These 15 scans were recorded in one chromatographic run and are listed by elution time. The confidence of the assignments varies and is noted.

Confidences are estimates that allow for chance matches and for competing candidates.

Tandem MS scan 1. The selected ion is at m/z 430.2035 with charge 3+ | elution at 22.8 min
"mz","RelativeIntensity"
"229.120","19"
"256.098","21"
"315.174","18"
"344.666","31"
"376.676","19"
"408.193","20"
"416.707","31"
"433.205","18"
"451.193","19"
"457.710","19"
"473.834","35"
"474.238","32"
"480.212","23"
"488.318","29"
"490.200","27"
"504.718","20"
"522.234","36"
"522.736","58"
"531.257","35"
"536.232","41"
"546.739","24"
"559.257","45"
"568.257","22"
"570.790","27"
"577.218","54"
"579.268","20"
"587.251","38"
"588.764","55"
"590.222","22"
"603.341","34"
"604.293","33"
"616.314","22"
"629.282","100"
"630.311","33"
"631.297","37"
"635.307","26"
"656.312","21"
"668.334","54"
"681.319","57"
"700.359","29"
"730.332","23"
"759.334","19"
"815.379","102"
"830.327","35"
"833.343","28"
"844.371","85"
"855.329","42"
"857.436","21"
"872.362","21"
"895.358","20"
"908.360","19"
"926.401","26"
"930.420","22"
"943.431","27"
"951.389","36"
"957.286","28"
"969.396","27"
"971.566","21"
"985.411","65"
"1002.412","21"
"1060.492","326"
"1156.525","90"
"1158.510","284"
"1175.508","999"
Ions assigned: b2 229.12, y6-NH3++ 408.19, y6++ 416.71, y3 433.21, y8-NH3++ 522.23, y6-NH3 815.38, y8 1060.49
Interpretation: LDNNWGREER, 90%

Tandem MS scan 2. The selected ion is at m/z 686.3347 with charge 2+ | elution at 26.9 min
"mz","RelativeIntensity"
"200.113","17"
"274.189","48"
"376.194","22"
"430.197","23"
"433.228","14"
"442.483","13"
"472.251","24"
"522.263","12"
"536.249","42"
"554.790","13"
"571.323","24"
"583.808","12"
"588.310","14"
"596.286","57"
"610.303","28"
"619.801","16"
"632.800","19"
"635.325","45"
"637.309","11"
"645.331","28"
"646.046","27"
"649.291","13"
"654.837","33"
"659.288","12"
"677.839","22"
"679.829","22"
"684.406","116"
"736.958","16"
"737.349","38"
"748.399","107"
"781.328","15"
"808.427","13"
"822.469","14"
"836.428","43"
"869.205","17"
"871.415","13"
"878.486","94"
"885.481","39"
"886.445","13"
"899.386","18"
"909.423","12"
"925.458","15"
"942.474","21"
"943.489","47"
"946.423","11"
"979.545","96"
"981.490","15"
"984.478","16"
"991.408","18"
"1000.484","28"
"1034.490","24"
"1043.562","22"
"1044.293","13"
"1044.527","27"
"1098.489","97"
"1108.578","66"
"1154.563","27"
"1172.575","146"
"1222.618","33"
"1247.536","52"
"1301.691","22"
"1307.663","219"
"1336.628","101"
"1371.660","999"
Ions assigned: y2 274.19, b4 430.20, y4-CH4SO 472.25, y9++ 522.26, y4 536.25, y5-CH4SO 571.32, y5 635.33, y6-CH4SO 684.41, b7 737.35, y6 748.40, a8 808.43, b8 836.43, y8-CH4SO 878.49, y8-NH3 925.46, y8 942.47, b10-CH4SO 1034.49, b10 1098.49, y10-CH4SO 1108.58, y10-H2O 1154.56, y10 1172.58, prec 1371.66
Interpretation: AQETGHLVM[Oxidation]DVR, 99%

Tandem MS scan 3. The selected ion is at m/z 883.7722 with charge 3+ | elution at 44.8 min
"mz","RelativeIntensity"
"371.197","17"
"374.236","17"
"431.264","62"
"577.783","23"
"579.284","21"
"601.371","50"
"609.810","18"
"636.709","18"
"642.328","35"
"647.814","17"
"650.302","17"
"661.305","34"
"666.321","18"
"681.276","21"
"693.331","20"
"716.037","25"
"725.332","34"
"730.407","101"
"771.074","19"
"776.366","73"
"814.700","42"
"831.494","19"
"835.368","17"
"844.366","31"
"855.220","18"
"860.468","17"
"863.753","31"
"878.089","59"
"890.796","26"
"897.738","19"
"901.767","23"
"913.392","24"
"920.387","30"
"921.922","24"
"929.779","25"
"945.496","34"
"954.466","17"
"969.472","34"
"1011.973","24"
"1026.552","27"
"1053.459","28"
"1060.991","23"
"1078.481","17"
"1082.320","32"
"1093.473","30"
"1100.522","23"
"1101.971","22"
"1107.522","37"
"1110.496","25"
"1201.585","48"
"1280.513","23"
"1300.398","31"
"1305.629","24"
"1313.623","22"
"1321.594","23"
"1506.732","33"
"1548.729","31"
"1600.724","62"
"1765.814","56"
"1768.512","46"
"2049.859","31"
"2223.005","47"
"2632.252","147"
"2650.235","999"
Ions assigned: y3 374.24, y4 431.26, y6 601.37, y7 730.41, b16-NH3++ 844.37, prec-NH3+++ 878.09, y9 945.50, b9-NH3 954.47, b10 1100.52, b11 1201.59, y17 1765.81
Interpretation: QKPM[Oxidation]NVGLSETQNGGM[Oxidation]SQEAVGNIK, 90%

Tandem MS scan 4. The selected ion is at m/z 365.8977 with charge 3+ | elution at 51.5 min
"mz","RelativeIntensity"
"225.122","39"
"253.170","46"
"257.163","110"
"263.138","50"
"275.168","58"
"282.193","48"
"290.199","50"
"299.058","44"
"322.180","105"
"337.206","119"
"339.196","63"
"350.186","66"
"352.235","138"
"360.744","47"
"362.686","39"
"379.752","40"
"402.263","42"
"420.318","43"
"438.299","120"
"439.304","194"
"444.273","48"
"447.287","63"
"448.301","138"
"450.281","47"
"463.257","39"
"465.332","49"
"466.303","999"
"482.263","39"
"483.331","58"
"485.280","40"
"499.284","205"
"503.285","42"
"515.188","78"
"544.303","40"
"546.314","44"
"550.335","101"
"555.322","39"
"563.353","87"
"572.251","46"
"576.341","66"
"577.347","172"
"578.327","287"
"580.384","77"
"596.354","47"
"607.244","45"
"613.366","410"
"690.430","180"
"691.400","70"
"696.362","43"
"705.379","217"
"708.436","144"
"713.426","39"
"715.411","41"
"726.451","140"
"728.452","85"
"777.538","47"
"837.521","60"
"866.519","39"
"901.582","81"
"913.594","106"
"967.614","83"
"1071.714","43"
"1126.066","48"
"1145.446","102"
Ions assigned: b2-NH3 225.12, y2-H2O 257.16, y2 275.17, b3-H2O 352.24, b7-H2O++ 402.26, b4-NH3 466.30, b4 483.33, y4-NH3 499.28, b5-NH3 563.35, b5 580.38, y5 613.37, b6-H2O 690.43, b6-NH3 691.40, b6 708.44, y6 726.45, y7-NH3 837.52, y8 967.61
Interpretation: QLKLPQIQK, 99%

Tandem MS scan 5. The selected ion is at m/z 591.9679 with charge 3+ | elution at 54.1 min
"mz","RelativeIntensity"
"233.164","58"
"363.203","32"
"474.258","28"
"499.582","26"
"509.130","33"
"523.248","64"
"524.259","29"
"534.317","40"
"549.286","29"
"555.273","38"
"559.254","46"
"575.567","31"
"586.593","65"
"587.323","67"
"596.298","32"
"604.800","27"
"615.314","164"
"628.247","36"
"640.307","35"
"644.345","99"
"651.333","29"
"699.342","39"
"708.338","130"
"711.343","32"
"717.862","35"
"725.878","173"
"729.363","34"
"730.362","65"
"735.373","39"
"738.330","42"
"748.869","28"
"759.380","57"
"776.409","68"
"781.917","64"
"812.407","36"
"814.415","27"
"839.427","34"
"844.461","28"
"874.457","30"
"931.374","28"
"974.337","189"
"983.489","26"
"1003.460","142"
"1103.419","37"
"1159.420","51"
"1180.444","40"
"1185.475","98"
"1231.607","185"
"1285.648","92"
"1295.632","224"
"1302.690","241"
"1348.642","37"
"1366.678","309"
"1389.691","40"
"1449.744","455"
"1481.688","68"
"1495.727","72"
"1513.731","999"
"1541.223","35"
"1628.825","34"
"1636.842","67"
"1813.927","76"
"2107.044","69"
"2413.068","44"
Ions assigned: a2 233.16, y9++ 555.27, y10-NH3++ 596.30, y10++ 604.80, y13-NH3++ 748.87, b7 812.41, y11 1295.63, y12-H2O 1348.64, y12 1366.68, y13-CH4SO 1449.74, y13-H2O 1495.73, y13 1513.73
Interpretation: FLFASVM[Oxidation]ADKDTTRR, 90%

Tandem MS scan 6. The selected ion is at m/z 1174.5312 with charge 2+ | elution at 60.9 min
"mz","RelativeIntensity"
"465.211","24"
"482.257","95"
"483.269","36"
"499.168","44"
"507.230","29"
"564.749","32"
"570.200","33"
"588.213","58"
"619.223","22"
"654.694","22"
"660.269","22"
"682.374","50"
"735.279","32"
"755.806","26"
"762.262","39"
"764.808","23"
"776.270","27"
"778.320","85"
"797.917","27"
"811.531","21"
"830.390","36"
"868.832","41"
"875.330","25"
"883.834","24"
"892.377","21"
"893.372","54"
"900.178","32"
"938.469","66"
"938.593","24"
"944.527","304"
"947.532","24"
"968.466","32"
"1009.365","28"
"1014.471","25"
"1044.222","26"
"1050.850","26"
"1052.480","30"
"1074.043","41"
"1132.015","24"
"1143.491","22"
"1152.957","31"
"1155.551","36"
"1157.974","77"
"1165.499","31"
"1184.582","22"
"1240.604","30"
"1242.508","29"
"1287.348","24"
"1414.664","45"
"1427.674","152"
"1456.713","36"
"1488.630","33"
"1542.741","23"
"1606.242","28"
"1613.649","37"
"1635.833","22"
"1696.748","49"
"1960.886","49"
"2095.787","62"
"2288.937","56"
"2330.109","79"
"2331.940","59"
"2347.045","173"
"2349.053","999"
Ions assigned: y4 482.26, b4-H2O 499.17, b5-H2O 570.20, b5 588.21, y6 682.37, b6 735.28, b8-H2O 875.33, prec-H2O++ 1165.50, y12 1240.60, y15 1542.74, y19 1960.89
Interpretation: EEEEAFASSQSSQGAQSLTFSK, 90%

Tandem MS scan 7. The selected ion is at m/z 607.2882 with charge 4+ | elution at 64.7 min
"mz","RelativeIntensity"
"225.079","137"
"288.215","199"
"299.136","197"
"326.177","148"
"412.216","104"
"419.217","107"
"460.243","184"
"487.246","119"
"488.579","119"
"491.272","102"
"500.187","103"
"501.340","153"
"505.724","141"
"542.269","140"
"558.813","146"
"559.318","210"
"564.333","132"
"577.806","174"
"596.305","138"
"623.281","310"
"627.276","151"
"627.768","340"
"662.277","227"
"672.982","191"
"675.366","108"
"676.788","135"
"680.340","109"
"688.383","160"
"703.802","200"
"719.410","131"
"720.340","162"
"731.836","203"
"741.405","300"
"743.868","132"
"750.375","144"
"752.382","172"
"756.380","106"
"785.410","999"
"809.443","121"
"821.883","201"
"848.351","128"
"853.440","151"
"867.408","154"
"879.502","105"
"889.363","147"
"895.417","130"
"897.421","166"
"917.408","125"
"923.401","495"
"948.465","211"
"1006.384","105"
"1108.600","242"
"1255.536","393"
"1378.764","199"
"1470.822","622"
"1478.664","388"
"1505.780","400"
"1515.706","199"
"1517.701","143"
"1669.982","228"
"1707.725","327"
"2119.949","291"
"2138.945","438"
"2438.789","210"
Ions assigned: y4 460.24, b8++ 505.72, y5 559.32, b15+++ 623.28, b10++ 627.28, y13-NH3++ 743.87, y13++ 752.38, y7 785.41, a7 895.42, b7 923.40, y8 948.47, b12 1478.66, b18 2138.95
Interpretation: RGDFFYHSENPKYPEVGDLR, 90%

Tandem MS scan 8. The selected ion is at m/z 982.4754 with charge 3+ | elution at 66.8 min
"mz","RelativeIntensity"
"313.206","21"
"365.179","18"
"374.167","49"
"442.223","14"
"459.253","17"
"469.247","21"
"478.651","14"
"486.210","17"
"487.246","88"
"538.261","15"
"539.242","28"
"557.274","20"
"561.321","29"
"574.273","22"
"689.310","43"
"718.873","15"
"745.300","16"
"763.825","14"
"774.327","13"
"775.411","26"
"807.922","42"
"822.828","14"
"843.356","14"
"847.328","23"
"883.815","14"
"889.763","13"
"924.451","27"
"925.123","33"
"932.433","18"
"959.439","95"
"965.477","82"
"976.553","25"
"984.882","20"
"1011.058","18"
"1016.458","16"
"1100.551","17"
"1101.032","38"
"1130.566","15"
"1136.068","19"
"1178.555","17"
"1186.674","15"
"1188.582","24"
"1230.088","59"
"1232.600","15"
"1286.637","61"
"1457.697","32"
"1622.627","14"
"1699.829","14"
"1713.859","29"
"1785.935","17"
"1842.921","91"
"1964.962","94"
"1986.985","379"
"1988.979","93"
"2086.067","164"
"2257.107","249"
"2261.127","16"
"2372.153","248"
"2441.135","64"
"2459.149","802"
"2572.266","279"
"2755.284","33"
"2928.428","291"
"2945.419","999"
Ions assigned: b4 374.17, a5 459.25, b5-H2O 469.25, b5 487.25, b6 574.27, b7 689.31, b9-NH3 843.36, y29+++ 924.45, b10 959.44, y20++ 965.48, b11 1016.46, y23++ 1100.55, y26++ 1230.09, y27++ 1286.64, y18 1785.94, y19 1842.92, y21 1986.99, y22 2086.07, y24 2257.11, y25 2372.15, y26-H2O 2441.14, y26 2459.15, y27 2572.27, prec 2945.42
Interpretation: SSAQLSDGNVGSGATGSRPEGLAAVDIGSER, 90%

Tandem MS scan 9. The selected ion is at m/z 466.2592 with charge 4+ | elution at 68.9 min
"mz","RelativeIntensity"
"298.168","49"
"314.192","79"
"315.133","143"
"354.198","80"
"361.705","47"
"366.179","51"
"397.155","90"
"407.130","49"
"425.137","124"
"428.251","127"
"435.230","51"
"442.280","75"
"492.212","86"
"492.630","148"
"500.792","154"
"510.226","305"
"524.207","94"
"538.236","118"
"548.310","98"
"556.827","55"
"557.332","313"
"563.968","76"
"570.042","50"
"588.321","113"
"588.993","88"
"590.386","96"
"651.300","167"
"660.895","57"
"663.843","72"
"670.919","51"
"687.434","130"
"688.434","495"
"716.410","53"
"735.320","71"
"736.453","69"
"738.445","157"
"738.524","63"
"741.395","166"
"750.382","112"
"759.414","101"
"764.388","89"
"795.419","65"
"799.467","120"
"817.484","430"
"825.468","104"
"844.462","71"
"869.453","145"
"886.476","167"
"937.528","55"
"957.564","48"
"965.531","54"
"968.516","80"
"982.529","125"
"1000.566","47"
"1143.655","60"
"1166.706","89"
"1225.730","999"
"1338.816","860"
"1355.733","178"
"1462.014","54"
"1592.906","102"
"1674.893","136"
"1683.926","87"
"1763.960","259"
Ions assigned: y2-NH3 314.19, GDDH internal 425.14, y7-NH3++ 435.23, y12+++ 492.63, b5 524.21, y9-NH3++ 548.31, y9++ 556.83, y15+++ 588.32, y12++ 738.45, y6-NH3 741.40, b7 750.38, b15++ 844.46, y7-NH3 869.45, y7 886.48, y8-NH3 982.53, y10 1225.73, y11 1338.82
Interpretation: VGDDHLLLLQGEQLRR, 90%

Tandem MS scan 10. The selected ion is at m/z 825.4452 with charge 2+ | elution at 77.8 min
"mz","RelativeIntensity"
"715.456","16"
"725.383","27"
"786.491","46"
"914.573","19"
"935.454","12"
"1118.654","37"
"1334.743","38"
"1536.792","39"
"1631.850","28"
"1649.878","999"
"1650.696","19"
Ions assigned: y6 715.46, y13++ 725.38, y7 786.49, y8 914.57, b9 935.45, y10 1118.65, y12 1334.74, y14 1536.79, prec 1649.88
Interpretation: ISDSEGFKANLSLLR, 99%

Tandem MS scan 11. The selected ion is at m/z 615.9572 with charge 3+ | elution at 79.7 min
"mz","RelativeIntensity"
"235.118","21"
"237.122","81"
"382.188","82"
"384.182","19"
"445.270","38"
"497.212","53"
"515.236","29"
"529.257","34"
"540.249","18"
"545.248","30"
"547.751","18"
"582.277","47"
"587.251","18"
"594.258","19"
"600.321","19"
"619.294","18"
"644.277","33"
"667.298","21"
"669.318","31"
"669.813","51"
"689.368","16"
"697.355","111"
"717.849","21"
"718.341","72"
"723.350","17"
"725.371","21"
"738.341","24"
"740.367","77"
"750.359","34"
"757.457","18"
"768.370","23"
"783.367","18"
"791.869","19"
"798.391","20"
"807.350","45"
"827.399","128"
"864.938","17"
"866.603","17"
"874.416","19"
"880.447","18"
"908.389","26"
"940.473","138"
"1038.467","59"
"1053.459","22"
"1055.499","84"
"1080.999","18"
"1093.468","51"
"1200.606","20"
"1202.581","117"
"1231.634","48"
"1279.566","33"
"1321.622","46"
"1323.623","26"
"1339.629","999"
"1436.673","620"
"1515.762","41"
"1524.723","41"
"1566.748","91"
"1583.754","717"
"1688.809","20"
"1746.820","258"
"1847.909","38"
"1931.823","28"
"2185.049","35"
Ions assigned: y12++ 667.30, b6 725.37, y14-H2O++ 783.37, y14 1583.75, y15 1746.82
Interpretation: VYIHPDSPASGETWMR, 90%

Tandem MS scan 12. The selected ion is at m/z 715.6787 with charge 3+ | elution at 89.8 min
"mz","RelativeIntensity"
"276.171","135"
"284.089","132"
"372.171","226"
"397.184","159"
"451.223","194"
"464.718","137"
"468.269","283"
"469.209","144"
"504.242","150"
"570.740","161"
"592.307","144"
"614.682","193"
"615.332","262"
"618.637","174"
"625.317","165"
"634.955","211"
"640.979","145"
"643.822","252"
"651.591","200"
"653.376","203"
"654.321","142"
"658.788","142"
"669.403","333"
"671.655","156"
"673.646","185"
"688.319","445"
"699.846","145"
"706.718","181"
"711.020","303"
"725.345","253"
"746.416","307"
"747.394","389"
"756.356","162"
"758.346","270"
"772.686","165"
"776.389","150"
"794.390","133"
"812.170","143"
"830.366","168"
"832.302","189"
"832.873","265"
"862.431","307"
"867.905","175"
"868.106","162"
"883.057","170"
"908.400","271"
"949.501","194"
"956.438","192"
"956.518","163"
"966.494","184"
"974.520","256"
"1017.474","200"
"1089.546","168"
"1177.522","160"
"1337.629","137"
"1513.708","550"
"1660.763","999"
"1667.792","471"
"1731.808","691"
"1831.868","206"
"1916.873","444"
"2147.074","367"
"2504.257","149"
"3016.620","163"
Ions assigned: y2 276.17, b3-NH3 397.18, y7 746.42, y9-H2O 956.52, y9 974.52, y10 1089.55, y13 1513.71, y14 1660.76, y15 1731.81
Interpretation: LNWAFNM[Oxidation]YDLDGDGKITR, 90%

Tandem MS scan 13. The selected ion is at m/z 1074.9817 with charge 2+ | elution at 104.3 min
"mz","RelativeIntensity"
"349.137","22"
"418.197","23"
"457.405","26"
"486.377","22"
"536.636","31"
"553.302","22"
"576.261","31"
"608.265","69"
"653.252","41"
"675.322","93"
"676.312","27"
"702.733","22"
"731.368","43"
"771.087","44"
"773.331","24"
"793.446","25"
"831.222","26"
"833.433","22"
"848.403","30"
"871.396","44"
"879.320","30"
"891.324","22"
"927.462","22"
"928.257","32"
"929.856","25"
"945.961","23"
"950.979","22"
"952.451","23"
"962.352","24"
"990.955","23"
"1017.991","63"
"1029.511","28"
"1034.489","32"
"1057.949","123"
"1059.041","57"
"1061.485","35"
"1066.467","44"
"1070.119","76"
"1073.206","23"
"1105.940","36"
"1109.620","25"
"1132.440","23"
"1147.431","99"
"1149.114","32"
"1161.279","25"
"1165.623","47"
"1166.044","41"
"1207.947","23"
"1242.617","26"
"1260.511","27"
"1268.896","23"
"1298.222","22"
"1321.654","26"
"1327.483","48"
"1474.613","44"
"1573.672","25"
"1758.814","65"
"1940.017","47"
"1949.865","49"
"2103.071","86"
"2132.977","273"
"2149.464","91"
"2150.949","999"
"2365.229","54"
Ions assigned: b5 576.26, y5 608.27, b6 675.32, y9 1147.43, y10 1260.51, y12 1474.61, y13 1573.67
Interpretation: AEDFIVDVINM[Oxidation]DYGM[Oxidation]QEK, 90%

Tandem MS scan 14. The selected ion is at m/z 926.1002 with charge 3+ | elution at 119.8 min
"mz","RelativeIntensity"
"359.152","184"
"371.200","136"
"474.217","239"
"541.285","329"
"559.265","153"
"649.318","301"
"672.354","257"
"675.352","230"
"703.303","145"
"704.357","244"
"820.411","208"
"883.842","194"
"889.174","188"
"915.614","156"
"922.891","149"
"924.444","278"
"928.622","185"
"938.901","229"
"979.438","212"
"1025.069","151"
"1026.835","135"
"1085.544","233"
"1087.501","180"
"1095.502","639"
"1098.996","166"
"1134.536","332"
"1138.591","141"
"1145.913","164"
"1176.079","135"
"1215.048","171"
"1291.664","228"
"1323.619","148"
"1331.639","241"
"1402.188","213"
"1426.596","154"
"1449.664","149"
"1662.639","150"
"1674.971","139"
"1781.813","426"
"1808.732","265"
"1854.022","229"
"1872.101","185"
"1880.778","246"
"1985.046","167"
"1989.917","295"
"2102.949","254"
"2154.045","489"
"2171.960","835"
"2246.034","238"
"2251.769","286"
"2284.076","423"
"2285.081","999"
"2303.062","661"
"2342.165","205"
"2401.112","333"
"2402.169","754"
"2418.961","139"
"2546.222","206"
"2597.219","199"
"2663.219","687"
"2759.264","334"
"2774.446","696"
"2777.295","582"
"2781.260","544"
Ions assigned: y5 474.22, b6 649.32, b17++ 938.90, b20++ 1095.50, b18 1989.92, b19 2102.95, b20-H2O 2171.96, b21-H2O 2285.08, b21 2303.06, b22 2402.17, b24 2546.22, b25-CH4SO 2597.22
Interpretation: TLSSM[Oxidation]IM[Oxidation]EDTSGDYKNALLSLVGSDP, 90%

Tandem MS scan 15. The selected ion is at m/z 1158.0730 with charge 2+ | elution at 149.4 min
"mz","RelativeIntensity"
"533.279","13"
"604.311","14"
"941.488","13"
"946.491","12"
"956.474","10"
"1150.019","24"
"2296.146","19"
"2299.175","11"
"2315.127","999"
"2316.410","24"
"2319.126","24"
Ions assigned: y6 604.31, y9 946.49, prec 2315.13
Interpretation: FPEDGPELEEILTQLATADAR, 60%; another sequence or form, 40%

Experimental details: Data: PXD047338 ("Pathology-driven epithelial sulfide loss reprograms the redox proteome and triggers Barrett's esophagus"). The sample analysed here came from Homo sapiens. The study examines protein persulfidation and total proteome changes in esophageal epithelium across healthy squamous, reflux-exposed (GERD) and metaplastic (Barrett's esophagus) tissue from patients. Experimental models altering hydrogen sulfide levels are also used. Sample conditions: material: esophageal biopsy. The protease here was trypsin. The mass spectrometer used for acquisition was timsTOF Pro 2.